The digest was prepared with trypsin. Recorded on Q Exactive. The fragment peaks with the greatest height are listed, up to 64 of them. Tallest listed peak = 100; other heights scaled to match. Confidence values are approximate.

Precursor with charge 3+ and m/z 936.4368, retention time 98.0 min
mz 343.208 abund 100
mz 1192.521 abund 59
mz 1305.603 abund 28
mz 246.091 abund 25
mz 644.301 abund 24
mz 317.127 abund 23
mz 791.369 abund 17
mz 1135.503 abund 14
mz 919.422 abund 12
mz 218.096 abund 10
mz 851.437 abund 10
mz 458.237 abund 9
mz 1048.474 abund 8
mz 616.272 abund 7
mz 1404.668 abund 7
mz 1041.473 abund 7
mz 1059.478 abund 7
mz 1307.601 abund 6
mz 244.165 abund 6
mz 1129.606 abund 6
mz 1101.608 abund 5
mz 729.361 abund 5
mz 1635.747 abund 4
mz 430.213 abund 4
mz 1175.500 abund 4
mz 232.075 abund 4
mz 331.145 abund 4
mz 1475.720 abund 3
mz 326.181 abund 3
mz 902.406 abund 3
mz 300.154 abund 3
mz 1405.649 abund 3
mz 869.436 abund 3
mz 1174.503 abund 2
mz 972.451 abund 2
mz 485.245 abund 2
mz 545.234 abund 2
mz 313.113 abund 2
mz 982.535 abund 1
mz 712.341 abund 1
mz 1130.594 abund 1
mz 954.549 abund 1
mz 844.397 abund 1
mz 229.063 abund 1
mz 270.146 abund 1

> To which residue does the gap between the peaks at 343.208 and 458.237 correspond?
Gap of 115.029 observed, consistent with residue mass 115.027 for aspartate (D).

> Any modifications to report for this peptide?
Yes, the peptide is modified: carbamidomethylation on C12.

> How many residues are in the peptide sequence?
Its length is 26 residues.

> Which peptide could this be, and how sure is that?
NMALDALDQSIC(cam)AVLGSEQFGEDPAR (0.99)

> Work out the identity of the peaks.
a2 218.096; b2-NH3 229.063; internal C(cam)A 232.075; b2 246.091; internal ALD 300.154; b3 317.127; y3-NH3 326.181; internal C(cam)AV 331.145; y3 343.208; b4 430.213; y4 458.237; b5 545.234; b6 616.272; y6 644.301; b7-NH3 712.341; b7 729.361; y7 791.369; b8 844.397; y8-NH3 902.406; y8 919.422; b9 972.451; b10-H2O 1041.473; y9 1048.474; b10 1059.478; y10 1135.503; y11-H2O 1174.503; y11-NH3 1175.500; y11 1192.521; y12 1305.603; y13 1404.668; y14 1475.720; y15 1635.747